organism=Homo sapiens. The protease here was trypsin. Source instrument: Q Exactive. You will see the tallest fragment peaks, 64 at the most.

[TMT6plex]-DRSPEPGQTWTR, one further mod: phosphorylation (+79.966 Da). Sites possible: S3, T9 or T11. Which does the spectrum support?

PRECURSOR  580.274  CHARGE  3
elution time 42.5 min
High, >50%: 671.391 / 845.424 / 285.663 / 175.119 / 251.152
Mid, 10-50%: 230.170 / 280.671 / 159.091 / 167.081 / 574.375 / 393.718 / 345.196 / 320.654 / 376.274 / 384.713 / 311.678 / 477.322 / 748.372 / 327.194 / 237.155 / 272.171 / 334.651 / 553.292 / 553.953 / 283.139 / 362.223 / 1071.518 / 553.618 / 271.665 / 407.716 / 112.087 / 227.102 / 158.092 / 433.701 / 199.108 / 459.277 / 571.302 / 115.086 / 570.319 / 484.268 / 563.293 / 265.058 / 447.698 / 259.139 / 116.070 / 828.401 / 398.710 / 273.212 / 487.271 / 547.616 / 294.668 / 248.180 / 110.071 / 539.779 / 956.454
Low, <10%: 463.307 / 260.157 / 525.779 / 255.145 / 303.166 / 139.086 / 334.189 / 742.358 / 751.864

The position is S3, as in [TMT6plex]-DRS[Phospho]PEPGQTWTR. The ion evidence from b3(2+) at 334.651, y6 at 748.372 and y7 at 845.424 matches a modified S3 and not a modification on T9. Placement on S3 fits b3(2+) at 334.651, y6 at 748.372 and y7 at 845.424; placement on T11 does not.

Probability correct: 99%
Interpreted peaks:
- y1, 175.119
- y4, 563.293
- y6, 748.372
- y7, 845.424
- y9, 1071.518
- b1, 345.196
- b2(2+), 251.152
- b3(2+), 334.651
- b5(2+), 447.698
- y1-17, 158.092
- y2-17, 259.139
- y7-17, 828.401
- y8-18, 956.454
- b2-17, 484.268
- b3-98, 570.319
- b3-98(2+), 285.663
- b4-98(2+), 334.189
- b5-98(2+), 398.710
- b8-98(2+), 539.779
- parent-98(3+), 547.616
- int. PGQ, 283.139
- Imm-R-17, 112.087
- Imm-W, 159.091
- cleaved tag, 230.170